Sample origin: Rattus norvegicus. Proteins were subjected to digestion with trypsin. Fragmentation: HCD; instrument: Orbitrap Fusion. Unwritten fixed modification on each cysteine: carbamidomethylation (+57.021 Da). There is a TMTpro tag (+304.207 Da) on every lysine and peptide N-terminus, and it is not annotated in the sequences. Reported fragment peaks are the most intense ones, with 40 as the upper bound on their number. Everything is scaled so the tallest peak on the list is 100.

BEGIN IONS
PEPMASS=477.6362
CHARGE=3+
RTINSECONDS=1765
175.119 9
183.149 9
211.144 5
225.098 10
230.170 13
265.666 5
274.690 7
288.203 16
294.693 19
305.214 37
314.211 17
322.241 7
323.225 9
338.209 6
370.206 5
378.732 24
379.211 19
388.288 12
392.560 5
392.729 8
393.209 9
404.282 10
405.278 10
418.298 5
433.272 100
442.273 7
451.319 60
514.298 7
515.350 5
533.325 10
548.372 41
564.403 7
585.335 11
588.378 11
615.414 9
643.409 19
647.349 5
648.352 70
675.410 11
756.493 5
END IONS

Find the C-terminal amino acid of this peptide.
K, that is, lysine.

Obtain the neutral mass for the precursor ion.
A neutral mass of 1429.887 Da follows from (m/z − 1.00728) × 3.

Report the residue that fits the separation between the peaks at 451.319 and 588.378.
Difference 137.059, in line with histidine (H) (residue mass 137.059).

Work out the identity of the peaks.
y1 (451.32) | y2 (588.38) | y2^2 (294.69) | y3 (675.41) | y3^2 (338.21) | b1 (433.27) | b3 (643.41) | b4 (756.49) | a1 (405.28) | a3 (615.41) | cleaved tag (305.21)

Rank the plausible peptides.
QPLLSHK
Match confidence: confident

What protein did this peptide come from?
Solute carrier family 22 member 23 (Slc22a23, Q9QZG1), residues 642 to 648; it is shared, with other genes numbering 1.